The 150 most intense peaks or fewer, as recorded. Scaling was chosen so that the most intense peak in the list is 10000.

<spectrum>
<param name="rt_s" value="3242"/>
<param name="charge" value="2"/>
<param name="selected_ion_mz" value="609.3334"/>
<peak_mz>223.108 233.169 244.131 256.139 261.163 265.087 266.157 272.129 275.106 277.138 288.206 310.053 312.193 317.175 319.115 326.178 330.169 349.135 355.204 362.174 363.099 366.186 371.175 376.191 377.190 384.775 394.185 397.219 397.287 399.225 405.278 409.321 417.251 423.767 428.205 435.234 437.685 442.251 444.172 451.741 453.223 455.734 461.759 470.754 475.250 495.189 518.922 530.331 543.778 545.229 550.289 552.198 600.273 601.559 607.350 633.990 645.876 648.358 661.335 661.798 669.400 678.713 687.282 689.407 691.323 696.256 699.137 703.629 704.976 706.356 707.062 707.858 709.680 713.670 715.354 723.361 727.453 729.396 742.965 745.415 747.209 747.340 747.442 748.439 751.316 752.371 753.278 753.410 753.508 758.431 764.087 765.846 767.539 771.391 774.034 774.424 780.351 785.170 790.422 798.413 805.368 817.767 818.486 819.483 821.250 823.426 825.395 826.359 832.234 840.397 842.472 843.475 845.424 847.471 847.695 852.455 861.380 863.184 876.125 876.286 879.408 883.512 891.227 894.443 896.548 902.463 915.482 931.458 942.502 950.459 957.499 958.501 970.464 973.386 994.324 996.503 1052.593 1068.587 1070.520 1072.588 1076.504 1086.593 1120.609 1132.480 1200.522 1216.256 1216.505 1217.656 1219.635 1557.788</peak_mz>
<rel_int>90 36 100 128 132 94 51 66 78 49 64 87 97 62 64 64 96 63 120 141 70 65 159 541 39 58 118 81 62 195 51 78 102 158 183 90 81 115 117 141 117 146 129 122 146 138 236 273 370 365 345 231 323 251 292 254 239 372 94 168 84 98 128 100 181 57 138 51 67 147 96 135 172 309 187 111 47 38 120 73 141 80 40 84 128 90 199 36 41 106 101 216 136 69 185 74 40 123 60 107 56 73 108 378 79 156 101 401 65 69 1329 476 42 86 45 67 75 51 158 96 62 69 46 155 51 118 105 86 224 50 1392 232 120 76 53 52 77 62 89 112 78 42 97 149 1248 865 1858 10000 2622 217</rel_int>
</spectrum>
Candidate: FLDPNTLERL
Confidence: probable, 85%
Could also be: none
Molecular formula: C55H88N14O17; Bond coverage: 7 of 9; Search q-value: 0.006; Protein: Epiplakin (EPPK1, P58107); Residues: 200-209; Organism: Homo sapiens; Observed mass: 1216.652 Da; Residues the ladder does not order: F1-L2, N5-T6
Peak identities:
- precursor, 1217.656
- y8, 957.499
- y7, 842.472
- b3, 376.191
- y7 13C, 843.475
- b9^2+, 543.778
- y4, 530.331
- y8 13C, 958.501
- y3-H2O, 399.225
- b2, 261.163
- y8-NH3^2+, 470.754
- y3, 417.251
- y9-H2O, 1052.593
- y6, 745.415
- y2, 288.206
- b9-H2O, 1068.587
- b9, 1086.593
- b3 13C, 377.190
- a2, 233.169

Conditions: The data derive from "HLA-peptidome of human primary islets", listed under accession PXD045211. organism=Homo sapiens. Conditions of this sample: material: pancreatic islets; clinical group: non-diabetic donor; treatment: none (untreated); extract: HLA class I-bound peptides (W6/32 immunoprecipitation). Digestion: none; peptides measured without protease treatment. Instrument | timsTOF SCP.